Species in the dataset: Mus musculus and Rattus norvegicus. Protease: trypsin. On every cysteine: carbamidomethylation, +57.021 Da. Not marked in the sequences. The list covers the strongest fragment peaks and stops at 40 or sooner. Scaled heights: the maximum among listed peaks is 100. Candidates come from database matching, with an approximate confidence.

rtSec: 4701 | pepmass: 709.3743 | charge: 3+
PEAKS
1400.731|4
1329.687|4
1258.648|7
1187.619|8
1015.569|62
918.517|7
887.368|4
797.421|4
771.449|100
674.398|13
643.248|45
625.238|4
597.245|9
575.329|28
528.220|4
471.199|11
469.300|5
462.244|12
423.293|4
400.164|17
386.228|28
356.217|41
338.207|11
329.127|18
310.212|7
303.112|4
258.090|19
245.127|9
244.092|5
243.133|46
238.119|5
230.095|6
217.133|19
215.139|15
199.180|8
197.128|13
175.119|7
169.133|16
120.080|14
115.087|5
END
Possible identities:
1. ELLIPCAAAGDPFPVITWR 0.99
Modified residues: only the fixed ones; Theoretical neutral mass: 2125.1030 Da; Precursor error: -0.9 ppm; Bond coverage: 14 of 18; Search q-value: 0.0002; Measured neutral mass: 2125.101 Da; Stretches of unproven order: E1-L2, P5-C6, G10-D11, T17-W18
Peaks accounted for: 120.080 [Imm-F]; 169.133 [PV-CO internal]; 175.119 [y1]; 197.128 [PV internal]; 215.139 [a2]; 217.133 [PF-CO internal]; 230.095 [PC-CO internal]; 243.133 [b2]; 244.092 [AGD internal]; 245.127 [PF internal]; 258.090 [PC internal]; 303.112 [CAA internal]; 310.212 [PVI internal]; 329.127 [PCA internal]; 338.207 [b3-H2O]; 356.217 [b3]; 386.228 [y6(2+)]; 400.164 [PCAA internal]; 462.244 [y3]; 469.300 [b4]; 471.199 [PCAAA internal]; 528.220 [PCAAAG internal]; 575.329 [y4]; 674.398 [y5]; 771.449 [y6]; 797.421 [b7]; 918.517 [y7]; 1015.569 [y8]; 1187.619 [y10]; 1258.648 [y11]; 1329.687 [y12]; 1400.731 [y13]